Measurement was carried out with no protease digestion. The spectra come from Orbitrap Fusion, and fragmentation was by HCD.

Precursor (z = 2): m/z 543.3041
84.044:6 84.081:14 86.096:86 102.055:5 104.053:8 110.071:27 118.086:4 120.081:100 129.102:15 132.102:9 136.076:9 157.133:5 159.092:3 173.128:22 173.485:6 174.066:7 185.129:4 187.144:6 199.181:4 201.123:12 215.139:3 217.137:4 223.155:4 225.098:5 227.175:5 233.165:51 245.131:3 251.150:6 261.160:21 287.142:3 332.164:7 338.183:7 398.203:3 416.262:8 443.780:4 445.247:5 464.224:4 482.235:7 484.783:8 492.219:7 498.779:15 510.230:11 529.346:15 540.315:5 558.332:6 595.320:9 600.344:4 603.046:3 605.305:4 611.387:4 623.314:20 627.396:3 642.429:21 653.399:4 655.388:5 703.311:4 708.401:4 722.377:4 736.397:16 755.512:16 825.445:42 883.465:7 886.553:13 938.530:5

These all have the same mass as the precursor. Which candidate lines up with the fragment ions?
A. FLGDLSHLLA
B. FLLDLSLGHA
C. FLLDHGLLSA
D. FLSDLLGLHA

Candidate A.

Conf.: 0.99
Assigned peaks: [(86.096, "imm(L/I)"), (110.071, "imm(H)"), (120.081, "imm(F)"), (185.129, "y2-18"), (199.181, "int. LL-28"), (223.155, "int. HL-28"), (225.098, "int. SH"), (227.175, "int. LL"), (233.165, "a2"), (251.150, "int. HL"), (261.160, "b2"), (338.183, "int. LSH"), (498.779, "b9^2+"), (540.315, "y5"), (653.399, "y6"), (825.445, "y8"), (883.465, "b8"), (938.530, "y9")]
Apparently also in the isolation window: SLMLLIRQL, charge 2, m/z 543.84; its peaks: y1 132.102, b2 201.123, b3 332.164, y3 416.262, b4 445.247, y4 529.346, b5 558.332, y5 642.429, y6 755.512, y7 886.553